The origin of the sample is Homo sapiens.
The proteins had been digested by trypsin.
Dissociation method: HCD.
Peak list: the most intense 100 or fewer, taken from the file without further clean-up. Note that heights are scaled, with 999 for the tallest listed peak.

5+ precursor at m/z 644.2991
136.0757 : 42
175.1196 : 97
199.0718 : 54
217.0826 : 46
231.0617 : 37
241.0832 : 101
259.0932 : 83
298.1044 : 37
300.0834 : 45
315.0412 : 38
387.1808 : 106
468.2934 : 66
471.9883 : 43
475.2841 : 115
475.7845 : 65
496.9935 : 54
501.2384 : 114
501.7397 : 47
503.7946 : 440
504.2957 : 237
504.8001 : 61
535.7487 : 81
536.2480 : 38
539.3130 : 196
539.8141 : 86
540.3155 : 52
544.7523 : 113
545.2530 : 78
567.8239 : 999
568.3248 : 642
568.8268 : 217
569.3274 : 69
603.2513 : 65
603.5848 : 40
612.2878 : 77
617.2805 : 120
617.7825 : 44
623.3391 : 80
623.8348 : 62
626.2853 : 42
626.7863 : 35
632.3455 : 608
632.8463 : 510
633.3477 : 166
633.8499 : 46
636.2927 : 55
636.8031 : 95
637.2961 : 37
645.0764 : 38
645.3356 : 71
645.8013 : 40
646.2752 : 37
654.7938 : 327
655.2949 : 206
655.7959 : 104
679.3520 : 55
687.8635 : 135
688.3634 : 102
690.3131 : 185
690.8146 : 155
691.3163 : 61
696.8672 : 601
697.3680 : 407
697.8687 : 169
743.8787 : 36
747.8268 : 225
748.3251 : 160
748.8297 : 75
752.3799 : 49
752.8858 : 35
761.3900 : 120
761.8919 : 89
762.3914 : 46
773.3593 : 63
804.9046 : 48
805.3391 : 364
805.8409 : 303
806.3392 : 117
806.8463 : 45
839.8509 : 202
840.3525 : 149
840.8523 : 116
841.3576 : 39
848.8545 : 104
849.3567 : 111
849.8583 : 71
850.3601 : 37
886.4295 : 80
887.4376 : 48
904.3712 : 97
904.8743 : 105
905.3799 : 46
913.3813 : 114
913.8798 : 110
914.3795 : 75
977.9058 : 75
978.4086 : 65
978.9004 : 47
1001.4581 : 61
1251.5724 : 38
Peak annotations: 175.12: y1; 468.29: y4; 475.28: y8++; 503.79: y9++; 539.31: y10++; 567.82: y11++; 632.35: y12++; 696.87: y13++; 761.39: y14++; 804.90: y15++; 636.29: b6; 773.36: b7; 387.18: b7++; 886.43: b8; 1001.46: b9; 501.24: b9++; 544.75: b10++; 1251.57: b11; 626.29: b11++; 654.79: b12++; 690.31: b13++; 747.83: b14++; 805.34: b15++; 848.85: b16++; 913.38: b17++; 977.91: b18++; 623.34: y12-H2O++; 687.86: y13-H2O++; 752.38: y14-H2O++; 535.75: b10-H2O++; 617.28: b11-H2O++; 646.28: b12-NH3++; 839.85: b16-H2O++; 904.37: b17-H2O++; 199.07: internal-SE-H2O; 217.08: internal-SE; 231.06: internal-DD; 241.08: internal-EE-H2O; 259.09: internal-EE; 136.08: imm Y; 475.78: y8++ iso1; 501.74: b9++ iso1; 504.30: y9++ iso1; 504.80: y9++ iso2; 536.25: b10-H2O++ iso1; 539.81: y10++ iso1; 540.32: y10++ iso2; 545.25: b10++ iso1; 568.32: y11++ iso1; 568.83: y11++ iso2; 569.33: y11++ iso3; 617.78: b11-H2O++ iso1; 626.79: b11++ iso1; 632.85: y12++ iso1; 633.35: y12++ iso2; 633.85: y12++ iso3; 637.30: b6 iso1; 655.29: b12++ iso1; 655.80: b12++ iso2; 688.36: y13-H2O++ iso1; 690.81: b13++ iso1; 691.32: b13++ iso2; 697.37: y13++ iso1; 697.87: y13++ iso2; 748.33: b14++ iso1; 748.83: b14++ iso2; 752.89: y14-H2O++ iso1; 761.89: y14++ iso1; 762.39: y14++ iso2; 805.84: b15++ iso1; 806.34: b15++ iso2; 806.85: b15++ iso3; 840.35: b16-H2O++ iso1; 840.85: b16-H2O++ iso2; 841.36: b16-H2O++ iso3; 849.36: b16++ iso1; 849.86: b16++ iso2; 850.36: b16++ iso3; 887.44: b8 iso1; 904.87: b17-H2O++ iso1; 905.38: b17-H2O++ iso2; 913.88: b17++ iso1; 914.38: b17++ iso2; 978.41: b18++ iso1
Plausible peptides:
#1 RGMAYGHIDSYGADDSEEEGAGPVERPPVR (99%)
Mods: none
Chemical formula: C135H205N41O49S
Monoisotopic mass: 3216.4531 Da
Explained intensity: 93%
Neutral mass: 3216.459 Da
Stretches of unproven order: R1-G6, P23-R26, P27-V29